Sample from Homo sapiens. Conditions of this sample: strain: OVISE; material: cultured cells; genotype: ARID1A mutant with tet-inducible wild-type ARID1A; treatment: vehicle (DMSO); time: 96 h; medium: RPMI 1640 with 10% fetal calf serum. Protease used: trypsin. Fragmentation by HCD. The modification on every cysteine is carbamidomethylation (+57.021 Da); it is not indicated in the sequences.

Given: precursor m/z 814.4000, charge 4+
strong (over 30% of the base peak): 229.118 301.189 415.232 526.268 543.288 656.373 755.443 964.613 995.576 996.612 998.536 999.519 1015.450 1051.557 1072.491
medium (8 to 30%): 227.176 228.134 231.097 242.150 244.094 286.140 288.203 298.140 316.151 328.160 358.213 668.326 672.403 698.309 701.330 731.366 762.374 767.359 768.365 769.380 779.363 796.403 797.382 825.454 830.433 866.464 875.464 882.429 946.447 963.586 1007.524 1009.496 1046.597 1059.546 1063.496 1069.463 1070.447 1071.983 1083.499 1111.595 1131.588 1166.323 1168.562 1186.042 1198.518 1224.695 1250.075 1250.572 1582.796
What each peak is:
y3 +PGK	301.19
y4 +G	358.21
y5 +G	415.23
y6 +Q	543.29
y7 +L	656.37
y8 +V	755.44
y10 +DQ	998.54
y11 +I	1111.60
y12 +I	1224.70
y18++	999.52
b2 +LD	229.12
b3 +G	286.14
b8	767.36
b19++	1015.45
b20++ +I	1071.98
b22++ +ID	1186.04
b23++ +Q	1250.08
y6-NH3	526.27
y9-NH3	866.46
y16-H2O++	875.46
b20-NH3++	1063.50
internal-II	227.18
internal-QV	228.13
internal-TE	231.10
internal-QI	242.15
internal-DQ	244.09
internal-LSD-H2O	298.14
internal-LSD	316.15
b8 isotope	768.37
b20++ isotope	1072.49
b23++ isotope	1250.57
Proposed peptide: LDGVSSHALSDSSTEFMHQIIDQVLQGGPGK at M+1 90%
Mods: none
Chemical formula: C139H221N39O49S
Explained intensity: 59%
Protein match: Calmin (CLMN, Q96JQ2)
Protein's organism: Homo sapiens
Residues whose order the peaks leave open: L1-D2, V4-A8, L9-S13, T14-Q19, P29-K31